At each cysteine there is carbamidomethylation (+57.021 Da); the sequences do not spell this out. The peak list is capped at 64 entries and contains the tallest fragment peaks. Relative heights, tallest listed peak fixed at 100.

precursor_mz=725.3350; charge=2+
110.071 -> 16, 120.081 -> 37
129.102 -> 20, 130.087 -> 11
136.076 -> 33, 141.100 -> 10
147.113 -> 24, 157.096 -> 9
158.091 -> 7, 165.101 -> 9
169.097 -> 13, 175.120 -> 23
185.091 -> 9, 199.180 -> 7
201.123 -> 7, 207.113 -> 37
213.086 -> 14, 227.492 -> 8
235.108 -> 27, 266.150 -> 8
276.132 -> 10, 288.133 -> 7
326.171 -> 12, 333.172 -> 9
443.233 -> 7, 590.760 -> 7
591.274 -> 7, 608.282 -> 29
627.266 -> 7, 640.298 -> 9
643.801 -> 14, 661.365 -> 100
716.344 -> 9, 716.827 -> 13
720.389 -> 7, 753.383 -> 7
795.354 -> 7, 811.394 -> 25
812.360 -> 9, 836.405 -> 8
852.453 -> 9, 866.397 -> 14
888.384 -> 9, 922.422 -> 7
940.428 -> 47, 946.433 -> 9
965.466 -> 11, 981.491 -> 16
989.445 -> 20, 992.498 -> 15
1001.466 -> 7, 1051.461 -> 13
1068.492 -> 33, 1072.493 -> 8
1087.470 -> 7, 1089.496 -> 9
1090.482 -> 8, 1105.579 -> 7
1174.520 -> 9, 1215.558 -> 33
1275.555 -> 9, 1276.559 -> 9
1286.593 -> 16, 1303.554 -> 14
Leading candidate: unassigned

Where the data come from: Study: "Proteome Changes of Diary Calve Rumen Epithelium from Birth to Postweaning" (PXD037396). Source organism: Bos taurus. The proteins were cleaved with trypsin. The instrument was Q Exactive HF, and the fragmentation method was HCD.